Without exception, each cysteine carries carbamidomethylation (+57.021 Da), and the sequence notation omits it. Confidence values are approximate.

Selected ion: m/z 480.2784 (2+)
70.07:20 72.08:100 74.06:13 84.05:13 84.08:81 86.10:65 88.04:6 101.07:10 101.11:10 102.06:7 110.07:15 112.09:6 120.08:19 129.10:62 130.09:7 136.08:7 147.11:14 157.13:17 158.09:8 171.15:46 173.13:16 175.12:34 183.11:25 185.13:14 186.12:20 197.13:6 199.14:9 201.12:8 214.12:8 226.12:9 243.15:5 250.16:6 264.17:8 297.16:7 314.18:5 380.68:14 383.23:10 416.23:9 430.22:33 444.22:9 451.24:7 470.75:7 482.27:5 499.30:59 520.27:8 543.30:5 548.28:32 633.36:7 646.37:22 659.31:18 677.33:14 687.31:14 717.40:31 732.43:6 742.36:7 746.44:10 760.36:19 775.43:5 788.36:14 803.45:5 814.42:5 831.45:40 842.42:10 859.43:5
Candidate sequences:
- KNAFPAVGR [0.99]
Modified residues: none | Molecular formula: C43H70N14O11 | Monoisotopic mass: 958.5348 Da | Error: +7.7 ppm | Bond coverage: 5 of 8 | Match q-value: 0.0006 | Observed mass: 958.542 Da
Peak identities: 70.07 is immonium P; 72.08 is immonium V; 84.08 is immonium K-NH3; 101.11 is a1; 112.09 is immonium R-NH3; 120.08 is immonium F; 158.09 is y1-NH3; 175.12 is y1; 226.12 is b2-NH3; 243.15 is b2; 297.16 is b3-NH3; 314.18 is b3; 416.23 is y8++; 444.22 is b4-NH3; 482.27 is y5-NH3; 499.30 is y5; 646.37 is y6; 717.40 is y7; 814.42 is y8-NH3; 831.45 is y8

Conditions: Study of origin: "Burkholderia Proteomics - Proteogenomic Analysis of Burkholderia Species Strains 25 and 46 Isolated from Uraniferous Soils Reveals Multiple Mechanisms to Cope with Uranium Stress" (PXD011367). Sampled organism(s): Burkholderia sp. H5.7(2011). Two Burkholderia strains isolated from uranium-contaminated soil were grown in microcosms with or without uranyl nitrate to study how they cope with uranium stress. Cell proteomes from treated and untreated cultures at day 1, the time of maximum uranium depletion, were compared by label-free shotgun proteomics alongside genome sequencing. Experimental condition: strain: SRS-46; genome: SAMN08567954; material: cells; treatment: untreated (no uranium); dose: 0 µM uranium; time: 1 day; medium: 4 M medium with 0.04% yeast extract. Proteolysis was carried out with trypsin. Which instrument? Q Exactive.